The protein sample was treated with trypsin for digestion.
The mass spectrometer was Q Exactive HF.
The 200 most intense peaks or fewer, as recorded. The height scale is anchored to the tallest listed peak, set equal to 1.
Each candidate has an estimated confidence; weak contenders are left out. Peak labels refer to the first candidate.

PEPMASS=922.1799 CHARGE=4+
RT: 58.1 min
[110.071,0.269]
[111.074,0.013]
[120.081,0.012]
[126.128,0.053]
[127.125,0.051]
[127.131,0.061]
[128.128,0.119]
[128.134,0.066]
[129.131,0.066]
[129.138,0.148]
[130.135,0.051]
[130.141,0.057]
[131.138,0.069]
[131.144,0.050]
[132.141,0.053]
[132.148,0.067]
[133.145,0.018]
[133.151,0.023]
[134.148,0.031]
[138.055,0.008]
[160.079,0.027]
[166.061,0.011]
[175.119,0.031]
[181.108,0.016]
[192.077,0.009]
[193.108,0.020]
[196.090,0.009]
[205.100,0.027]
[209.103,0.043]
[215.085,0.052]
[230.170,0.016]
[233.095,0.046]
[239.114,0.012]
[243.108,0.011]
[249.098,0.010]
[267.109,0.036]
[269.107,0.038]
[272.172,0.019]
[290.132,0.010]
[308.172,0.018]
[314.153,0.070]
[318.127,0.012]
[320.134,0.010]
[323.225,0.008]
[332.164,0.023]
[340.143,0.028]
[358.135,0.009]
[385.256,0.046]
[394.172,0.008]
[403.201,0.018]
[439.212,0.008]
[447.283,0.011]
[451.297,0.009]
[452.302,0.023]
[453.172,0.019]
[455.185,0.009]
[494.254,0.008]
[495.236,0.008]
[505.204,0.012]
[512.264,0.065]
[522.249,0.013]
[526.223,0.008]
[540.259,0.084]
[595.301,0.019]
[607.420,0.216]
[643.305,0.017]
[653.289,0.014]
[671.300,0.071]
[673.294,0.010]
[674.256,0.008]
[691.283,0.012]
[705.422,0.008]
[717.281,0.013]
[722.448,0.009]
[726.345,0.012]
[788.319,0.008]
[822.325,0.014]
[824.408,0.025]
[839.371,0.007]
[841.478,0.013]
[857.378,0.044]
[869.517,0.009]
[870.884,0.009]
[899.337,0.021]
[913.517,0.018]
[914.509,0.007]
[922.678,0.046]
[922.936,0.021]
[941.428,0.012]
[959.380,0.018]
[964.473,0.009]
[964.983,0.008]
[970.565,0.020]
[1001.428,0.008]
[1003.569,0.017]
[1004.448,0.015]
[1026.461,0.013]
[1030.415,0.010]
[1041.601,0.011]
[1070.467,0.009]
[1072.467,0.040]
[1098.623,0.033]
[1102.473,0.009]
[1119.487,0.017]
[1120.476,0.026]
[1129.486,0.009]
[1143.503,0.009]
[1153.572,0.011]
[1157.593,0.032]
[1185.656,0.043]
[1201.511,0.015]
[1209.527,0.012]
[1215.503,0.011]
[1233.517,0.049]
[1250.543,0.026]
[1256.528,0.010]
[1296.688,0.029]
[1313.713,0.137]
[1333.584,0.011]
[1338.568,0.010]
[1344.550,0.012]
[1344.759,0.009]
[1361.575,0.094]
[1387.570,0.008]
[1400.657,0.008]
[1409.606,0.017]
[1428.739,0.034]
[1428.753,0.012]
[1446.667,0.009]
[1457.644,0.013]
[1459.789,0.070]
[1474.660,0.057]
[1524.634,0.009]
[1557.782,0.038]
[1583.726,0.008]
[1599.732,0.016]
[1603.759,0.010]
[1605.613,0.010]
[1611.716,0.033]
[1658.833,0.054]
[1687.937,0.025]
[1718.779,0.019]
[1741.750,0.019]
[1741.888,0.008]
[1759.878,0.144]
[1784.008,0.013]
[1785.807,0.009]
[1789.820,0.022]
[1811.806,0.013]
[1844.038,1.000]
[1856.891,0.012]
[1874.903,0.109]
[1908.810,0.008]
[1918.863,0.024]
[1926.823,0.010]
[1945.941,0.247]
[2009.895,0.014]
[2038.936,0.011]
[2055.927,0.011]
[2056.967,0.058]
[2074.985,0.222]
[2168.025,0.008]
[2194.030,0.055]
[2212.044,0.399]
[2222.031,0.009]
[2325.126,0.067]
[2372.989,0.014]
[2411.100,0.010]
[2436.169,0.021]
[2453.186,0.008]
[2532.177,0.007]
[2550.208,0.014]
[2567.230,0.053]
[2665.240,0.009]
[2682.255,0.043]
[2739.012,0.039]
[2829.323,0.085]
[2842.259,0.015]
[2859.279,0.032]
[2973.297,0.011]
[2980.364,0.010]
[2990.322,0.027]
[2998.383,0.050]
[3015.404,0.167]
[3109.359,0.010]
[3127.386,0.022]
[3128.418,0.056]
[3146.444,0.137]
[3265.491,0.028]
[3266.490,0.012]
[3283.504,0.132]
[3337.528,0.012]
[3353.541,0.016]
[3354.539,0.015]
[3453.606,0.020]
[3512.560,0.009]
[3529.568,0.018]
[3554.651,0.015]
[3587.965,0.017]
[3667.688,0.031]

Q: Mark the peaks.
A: H immonium 110.071, H immonium iso1 111.074, F immonium 120.081, reporter ion 126.128, reporter ion 127.125, reporter ion 127.131, reporter ion 128.128, reporter ion 128.134, reporter ion 129.131, reporter ion 129.138, reporter ion 130.135, reporter ion 130.141, reporter ion 131.138, reporter ion 131.144, reporter ion 132.141, reporter ion 132.148, reporter ion 133.145, reporter ion 133.151, reporter ion 134.148, y1 175.119, internal AH-28 181.108, a2 205.100, internal AH 209.103, b2-18 215.085, b2 233.095, internal HE-28 239.114, internal NQ 243.108, internal HE-18 249.098, internal HE 267.109, internal HM 269.107, internal MW-28 290.132, internal VAH 308.172, b3-18 314.153, internal MW 318.127, b3 332.164, internal AHM 340.143, internal DNQ 358.135, b4 403.201, internal VAHM 439.212, internal HEAD 453.172, internal HMW 455.185, internal FDNQ 505.204, a5 512.264, b5-18 522.249, internal AHMW 526.223, b5 540.259, y2 607.420, a6 643.305, b6-18 653.289, b6 671.300, y3-17 705.422, y3 722.448, b7-18 839.371, b7 857.378, y4 869.517, b14^2+ 870.884, y15-18^2+ 964.473, y15-18^2+ iso1 964.983, y5 970.565, b8 1004.448, y6 1041.601, y7 1098.623, b19-18^2+ 1120.476, b19^2+ 1129.486, y8 1185.656, b10-18 1215.503, b10 1233.517, y9-17 1296.688, y9 1313.713, a11 1333.584, b11-17 1344.550, b11 1361.575, y10 1428.739, a12 1446.667, b12-17 1457.644, b12 1474.660, y11 1557.782, a13 1583.726, b13 1611.716, y12 1658.833, y27-17^2+ 1718.779, y13 1759.878, b15 1811.806, y14-18 1856.891, y14 1874.903, b16-18 1908.810, b16 1926.823, y15 1945.941, y16-18 2056.967, y16 2074.985, y17-18 2194.030, y17 2212.044, y18 2325.126, b20 2372.989, y19-17 2436.169, y19 2453.186, y20-17 2550.208, y20 2567.230, y21-17 2665.240, y21 2682.255, y22 2829.323, y23-17 2998.383, y23 3015.404, y24-18 3128.418, y24 3146.444, y25-18 3265.491, y25-18 iso1 3266.490, y25 3283.504, y26-17 3337.528, y27 3453.606, y28 3554.651

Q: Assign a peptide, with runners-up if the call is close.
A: MTVAHMWFDNQIHEADTTEDQSGATFDK[+304.2071]R
Match confidence: 0.99

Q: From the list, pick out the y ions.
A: y1, y2, y3, y4, y5, y6, y7, y8, y9, y10, y11, y12, y13, y14, y15, y16, y17, y18, y19, y20, y21, y22, y23, y24, y25, y27 and y28.

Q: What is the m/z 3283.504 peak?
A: m/z 3283.504, ion y25, the last 25 residues (HMWFDNQIHEADTTEDQSGATFDKR), charge 1+.